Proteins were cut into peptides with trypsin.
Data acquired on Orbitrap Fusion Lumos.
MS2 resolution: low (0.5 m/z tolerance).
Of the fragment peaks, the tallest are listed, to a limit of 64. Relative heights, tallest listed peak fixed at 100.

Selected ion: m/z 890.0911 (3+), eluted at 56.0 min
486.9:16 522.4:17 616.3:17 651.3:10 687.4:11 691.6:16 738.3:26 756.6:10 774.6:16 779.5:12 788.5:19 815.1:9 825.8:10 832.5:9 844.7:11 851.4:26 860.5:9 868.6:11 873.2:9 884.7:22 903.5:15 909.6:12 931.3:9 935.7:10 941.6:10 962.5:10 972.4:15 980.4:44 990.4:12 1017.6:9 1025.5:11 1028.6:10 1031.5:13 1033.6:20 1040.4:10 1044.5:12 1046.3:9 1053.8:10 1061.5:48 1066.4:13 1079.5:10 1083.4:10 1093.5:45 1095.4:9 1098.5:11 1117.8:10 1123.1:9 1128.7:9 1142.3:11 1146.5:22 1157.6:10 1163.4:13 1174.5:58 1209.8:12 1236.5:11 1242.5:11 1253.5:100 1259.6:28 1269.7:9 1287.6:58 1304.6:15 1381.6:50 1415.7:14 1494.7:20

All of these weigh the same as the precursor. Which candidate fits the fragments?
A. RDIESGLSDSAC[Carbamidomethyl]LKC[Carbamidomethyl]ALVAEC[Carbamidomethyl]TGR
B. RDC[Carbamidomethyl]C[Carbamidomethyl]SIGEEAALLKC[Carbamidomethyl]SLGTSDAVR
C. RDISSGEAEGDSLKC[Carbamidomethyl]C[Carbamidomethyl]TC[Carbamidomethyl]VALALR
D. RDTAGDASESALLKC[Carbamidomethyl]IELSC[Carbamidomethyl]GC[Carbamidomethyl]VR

RDTAGDASESALLKC[Carbamidomethyl]IELSC[Carbamidomethyl]GC[Carbamidomethyl]VR, choice D. Matched b and y fragment ions: 2 for A, 2 for B, 6 for C and 22 for D.

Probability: 99%
Annotated peaks:
y10: 1253.5
b12: 1174.5
b13: 1287.6
y11: 1381.6
b11: 1061.5
y9: 1093.5
y8: 980.4
y6: 738.3
y7: 851.4
y12: 1494.7
b15^2+: 788.5
b6: 616.3
b10-H2O: 972.4
b9: 903.5
b14: 1415.7
b10: 990.4
b11-NH3: 1044.5
b17^2+: 909.6
b15-H2O^2+: 779.5
b7: 687.4
y10-NH3: 1236.5
y5: 651.3
b13-H2O: 1269.7